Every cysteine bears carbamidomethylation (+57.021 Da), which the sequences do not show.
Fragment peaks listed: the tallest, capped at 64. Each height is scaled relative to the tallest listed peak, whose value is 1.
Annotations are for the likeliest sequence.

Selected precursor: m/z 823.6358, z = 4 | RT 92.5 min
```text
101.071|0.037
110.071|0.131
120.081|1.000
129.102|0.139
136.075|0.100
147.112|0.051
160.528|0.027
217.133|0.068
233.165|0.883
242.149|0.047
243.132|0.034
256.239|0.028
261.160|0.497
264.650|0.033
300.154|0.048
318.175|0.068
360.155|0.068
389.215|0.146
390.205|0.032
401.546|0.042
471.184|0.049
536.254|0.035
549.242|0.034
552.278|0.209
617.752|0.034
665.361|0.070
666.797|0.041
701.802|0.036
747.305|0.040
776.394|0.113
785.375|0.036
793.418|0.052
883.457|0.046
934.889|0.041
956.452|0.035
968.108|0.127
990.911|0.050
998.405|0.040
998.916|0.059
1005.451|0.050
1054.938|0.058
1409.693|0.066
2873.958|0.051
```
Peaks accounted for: 147.112 y1 +K, 318.175 y3 +NG, 389.215 y4 +A, 552.278 y5 +Y, 665.361 y6 +I, 793.418 y7 +Q, 1409.693 y12, 785.375 y13²⁺ +C, 261.160 b2 +FL, 390.205 b3 +E, 968.108 b23³⁺, 129.102 y1-H2O, 776.394 y7-NH3, 233.165 a2, 242.149 QL internal, 243.132 LE internal, 360.155 PFD internal, 101.071 imm Q, 110.071 imm H, 120.081 imm F, 136.075 imm Y
Suggested sequence: FLEPFDIDDHQQVHCPYDQLQIYANGK as its M+1 isotope [90%]
Monoisotopic mass: 3289.5139 Da
Explained intensity: 81%
Bond coverage: 10 of 26
Protein match: Complement C1r subcomponent (C1R, P00736)
Location: 236-262

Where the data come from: Sample organism: Homo sapiens. Sample details: material: cerebrospinal fluid; method: label-free nanoLC-MS/MS, Q Exactive DDA Top12. The method of fragmentation was HCD.